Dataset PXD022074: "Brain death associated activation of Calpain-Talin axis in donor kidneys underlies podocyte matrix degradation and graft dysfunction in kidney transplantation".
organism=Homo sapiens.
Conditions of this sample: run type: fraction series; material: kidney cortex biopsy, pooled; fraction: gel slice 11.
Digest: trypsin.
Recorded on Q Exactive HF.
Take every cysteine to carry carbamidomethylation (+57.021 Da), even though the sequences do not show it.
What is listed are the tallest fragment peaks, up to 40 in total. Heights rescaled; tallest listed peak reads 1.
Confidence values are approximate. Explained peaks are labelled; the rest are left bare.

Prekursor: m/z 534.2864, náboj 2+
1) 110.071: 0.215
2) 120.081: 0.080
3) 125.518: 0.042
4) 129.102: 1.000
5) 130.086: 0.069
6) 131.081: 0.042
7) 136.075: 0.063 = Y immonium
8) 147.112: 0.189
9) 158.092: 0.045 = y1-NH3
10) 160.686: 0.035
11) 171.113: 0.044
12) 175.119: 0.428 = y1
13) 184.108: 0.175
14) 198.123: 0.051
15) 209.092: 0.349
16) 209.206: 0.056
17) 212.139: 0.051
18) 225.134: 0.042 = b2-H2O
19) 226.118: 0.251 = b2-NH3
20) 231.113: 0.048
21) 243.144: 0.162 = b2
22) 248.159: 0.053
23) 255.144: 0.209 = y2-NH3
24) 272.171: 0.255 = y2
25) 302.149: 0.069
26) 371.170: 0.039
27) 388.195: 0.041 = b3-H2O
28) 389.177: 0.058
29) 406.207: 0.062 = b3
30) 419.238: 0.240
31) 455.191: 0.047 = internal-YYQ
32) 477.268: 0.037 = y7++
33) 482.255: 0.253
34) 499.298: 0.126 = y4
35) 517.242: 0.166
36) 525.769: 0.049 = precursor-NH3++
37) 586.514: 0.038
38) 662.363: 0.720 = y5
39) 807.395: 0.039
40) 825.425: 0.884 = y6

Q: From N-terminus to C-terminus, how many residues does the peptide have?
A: 8 residues in total.

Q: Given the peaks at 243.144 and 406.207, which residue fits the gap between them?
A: Measured gap 163.063 versus residue mass 163.063: a match to tyrosine (Y).

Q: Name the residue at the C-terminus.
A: Residue: arginine (R).

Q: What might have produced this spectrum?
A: NKYYQVPR, probability 99%